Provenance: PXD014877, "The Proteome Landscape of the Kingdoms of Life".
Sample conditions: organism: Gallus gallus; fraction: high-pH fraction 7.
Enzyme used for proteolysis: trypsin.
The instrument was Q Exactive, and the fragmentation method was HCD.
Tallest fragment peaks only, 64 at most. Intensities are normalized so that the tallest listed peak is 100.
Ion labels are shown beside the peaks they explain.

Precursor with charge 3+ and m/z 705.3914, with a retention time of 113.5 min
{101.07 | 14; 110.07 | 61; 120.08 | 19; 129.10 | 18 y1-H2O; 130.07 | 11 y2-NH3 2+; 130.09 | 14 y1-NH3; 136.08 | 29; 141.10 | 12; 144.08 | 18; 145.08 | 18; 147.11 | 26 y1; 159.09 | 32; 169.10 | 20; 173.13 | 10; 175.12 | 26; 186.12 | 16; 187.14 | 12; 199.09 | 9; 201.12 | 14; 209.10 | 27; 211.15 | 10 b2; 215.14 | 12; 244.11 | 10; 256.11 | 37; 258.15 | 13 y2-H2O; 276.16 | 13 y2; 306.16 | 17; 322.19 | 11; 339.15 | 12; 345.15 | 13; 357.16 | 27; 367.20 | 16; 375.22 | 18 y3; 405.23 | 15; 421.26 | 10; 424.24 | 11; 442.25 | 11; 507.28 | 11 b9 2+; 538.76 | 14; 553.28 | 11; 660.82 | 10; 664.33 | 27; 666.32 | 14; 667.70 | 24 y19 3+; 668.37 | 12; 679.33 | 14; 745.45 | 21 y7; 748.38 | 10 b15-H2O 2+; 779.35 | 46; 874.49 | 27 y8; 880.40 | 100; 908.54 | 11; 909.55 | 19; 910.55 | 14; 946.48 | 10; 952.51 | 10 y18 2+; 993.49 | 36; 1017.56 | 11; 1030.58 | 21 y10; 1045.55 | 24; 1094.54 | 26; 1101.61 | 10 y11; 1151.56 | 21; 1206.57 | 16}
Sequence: IPAM[Oxidation]TIAK[Carbamidomethyl]NAGVEGSLIVEK
Reliability: 0.35
Alternative assignments: none of these [0.65]
Measured neutral mass: 2113.152 Da